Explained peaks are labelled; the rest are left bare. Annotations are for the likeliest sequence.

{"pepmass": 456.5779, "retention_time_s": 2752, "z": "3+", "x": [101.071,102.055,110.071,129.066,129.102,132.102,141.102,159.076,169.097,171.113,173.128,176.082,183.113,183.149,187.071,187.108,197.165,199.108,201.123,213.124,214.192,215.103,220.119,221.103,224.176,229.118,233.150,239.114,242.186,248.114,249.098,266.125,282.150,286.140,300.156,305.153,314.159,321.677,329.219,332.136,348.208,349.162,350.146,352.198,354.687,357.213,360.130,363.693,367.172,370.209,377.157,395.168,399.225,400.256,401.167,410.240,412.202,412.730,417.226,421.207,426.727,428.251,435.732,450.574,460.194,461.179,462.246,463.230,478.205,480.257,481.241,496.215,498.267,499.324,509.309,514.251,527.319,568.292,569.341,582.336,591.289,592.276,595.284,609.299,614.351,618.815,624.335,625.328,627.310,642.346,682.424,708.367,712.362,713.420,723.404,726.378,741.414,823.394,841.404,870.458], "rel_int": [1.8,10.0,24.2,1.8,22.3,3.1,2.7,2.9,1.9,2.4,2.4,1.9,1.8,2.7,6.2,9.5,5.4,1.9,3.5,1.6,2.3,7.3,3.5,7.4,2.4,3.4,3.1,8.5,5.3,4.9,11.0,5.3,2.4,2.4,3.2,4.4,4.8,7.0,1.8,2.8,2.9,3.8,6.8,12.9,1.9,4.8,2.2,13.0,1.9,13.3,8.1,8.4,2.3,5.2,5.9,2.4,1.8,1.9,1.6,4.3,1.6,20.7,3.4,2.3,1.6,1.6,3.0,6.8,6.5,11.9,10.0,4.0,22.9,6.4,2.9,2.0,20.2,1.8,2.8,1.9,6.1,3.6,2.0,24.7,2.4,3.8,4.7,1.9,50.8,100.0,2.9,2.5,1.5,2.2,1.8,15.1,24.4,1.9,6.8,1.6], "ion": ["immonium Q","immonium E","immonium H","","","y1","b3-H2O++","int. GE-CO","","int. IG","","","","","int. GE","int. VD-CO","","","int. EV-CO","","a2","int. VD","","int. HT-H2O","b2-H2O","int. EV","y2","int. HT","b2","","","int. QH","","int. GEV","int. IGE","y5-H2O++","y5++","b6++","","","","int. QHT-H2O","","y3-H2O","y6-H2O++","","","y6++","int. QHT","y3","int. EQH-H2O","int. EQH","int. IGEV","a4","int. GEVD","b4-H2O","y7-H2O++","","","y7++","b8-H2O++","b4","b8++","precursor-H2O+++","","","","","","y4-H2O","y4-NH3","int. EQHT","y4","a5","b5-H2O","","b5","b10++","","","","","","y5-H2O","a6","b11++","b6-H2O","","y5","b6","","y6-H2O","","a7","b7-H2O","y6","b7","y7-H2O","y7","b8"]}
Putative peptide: KIGEVDVEQHTL 0.99
PTMs: none; Formula: C59H98N16O21; Error: +1.9 ppm; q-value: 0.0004; Protein: G2/mitotic-specific cyclin-B1 (CCNB1, P14635); Position in protein: 311-322; Taxon: Homo sapiens; Measured neutral mass: 1366.712 Da; Order not fixed by the main ion series: K1-I2, G3-E4

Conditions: organism=Homo sapiens. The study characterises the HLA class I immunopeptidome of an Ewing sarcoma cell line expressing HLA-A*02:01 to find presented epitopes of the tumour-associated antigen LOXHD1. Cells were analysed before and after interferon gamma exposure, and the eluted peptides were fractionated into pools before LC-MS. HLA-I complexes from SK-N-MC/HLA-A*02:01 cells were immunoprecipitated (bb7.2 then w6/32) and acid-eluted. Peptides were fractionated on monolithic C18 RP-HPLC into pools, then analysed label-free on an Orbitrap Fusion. The sample: run type: fraction series; strain: SK-N-MC expressing HLA-A*02:01; material: cells; health: Ewing sarcoma; treatment: interferon gamma; dose: 100 IU/mL; time: 24 h; extract: HLA class I peptides (bb7.2 immunoprecipitation); fraction: 7. No enzymatic digestion preceded the measurement of these peptides. Acquisition details: instrument Orbitrap Fusion, fragmentation HCD.